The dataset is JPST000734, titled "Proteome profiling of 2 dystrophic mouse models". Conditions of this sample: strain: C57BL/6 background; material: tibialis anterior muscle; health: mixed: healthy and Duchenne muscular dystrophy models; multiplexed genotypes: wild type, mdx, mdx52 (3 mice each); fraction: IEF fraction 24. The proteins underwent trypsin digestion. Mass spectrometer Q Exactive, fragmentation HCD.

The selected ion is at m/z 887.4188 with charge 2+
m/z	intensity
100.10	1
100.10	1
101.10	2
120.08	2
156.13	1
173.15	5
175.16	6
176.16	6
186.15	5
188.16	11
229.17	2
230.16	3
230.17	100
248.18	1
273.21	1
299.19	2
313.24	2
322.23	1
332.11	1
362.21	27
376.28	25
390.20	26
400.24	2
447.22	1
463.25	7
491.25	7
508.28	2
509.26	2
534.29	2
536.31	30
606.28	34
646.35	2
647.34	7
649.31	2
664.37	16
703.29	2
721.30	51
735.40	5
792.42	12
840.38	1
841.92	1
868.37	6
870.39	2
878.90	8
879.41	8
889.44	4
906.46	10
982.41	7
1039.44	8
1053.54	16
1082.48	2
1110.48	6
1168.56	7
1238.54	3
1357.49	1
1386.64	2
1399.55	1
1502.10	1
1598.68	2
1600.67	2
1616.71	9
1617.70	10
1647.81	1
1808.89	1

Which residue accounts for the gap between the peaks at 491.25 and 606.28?
The step is 115.03; aspartate (D) has residue mass 115.03 and matches it.

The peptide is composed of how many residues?
Number of residues: 11.

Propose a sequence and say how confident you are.
- [+229.1629]-C[+57.0215]TDDFNGAQC[+57.0215]K[+229.1629], high, 99%

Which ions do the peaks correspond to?
230.17 = tag ion, 721.30 = b4, 606.28 = b3, 536.31 = y2, 362.21 = a1, 390.20 = b1, 376.28 = y1, 1053.54 = y7, 664.37 = y3, 792.42 = y5, 906.46 = y6, 878.90 = p-NH3²⁺, 1039.44 = b7, 491.25 = b2, 982.41 = b6, 1168.56 = y8, 647.34 = y3-NH3, 463.25 = a2, 868.37 = b5, 1110.48 = b8, 735.40 = y4, 889.44 = y6-NH3, 703.29 = b4-H2O, 1082.48 = a8, 646.35 = y3-H2O, 120.08 = immonium F, 332.11 = int. TDD, 840.38 = a5